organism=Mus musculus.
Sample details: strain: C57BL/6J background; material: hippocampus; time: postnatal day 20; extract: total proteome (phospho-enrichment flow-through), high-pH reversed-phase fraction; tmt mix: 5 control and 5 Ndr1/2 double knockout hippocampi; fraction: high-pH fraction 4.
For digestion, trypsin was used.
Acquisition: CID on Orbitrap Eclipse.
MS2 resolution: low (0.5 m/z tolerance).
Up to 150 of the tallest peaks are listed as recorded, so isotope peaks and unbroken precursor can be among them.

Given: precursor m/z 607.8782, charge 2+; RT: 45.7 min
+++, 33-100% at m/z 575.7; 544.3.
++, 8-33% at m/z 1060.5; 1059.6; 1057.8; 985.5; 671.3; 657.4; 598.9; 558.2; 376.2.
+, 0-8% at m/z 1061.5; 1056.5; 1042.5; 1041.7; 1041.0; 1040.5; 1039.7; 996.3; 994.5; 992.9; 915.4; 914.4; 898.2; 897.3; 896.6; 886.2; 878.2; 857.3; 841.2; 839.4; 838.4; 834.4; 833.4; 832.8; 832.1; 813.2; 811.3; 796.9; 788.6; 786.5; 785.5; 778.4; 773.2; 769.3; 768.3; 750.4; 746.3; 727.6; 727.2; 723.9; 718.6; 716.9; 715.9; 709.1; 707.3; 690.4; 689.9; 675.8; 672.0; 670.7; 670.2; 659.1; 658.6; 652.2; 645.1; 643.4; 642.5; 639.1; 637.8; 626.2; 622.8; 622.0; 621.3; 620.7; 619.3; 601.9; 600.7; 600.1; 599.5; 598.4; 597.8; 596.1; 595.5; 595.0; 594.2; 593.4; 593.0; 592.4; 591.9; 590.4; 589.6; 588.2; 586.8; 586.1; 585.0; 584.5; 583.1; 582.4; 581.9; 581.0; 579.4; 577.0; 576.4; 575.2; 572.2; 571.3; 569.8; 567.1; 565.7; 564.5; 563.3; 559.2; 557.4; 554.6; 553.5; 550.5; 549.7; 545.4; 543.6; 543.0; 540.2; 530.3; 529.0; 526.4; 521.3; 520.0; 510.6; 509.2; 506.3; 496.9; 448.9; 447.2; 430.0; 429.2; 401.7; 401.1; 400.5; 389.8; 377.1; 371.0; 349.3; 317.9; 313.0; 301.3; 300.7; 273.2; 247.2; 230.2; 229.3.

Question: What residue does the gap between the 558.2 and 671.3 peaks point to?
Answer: Gap 113.1: leucine or isoleucine (L/I), residue mass 113.1.

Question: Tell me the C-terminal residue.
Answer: K, that is, lysine.

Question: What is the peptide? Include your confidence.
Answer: [TMT6plex]-AQELPAK[TMT6plex], probability 99%

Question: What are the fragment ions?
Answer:
ion	m/z
y1 +K[TMT6plex]	376.2
y2 +A	447.2
y3 +P	544.3
y4 +L	657.4
y5 +E	786.5
y6 +Q	914.4
b1 +[TMT6plex]-A	301.3
b3 +QE	558.2
b4 +L	671.3
b6 +PA	839.4
a3	530.3
a4	643.4
precursor-H2O++	598.9
y1 isotope	377.1
y3 isotope	545.4
b3 isotope	559.2
y6 isotope	915.4

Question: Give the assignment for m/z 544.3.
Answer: m/z 544.3 is y3: the last 3 residues (PAK), charge 1+.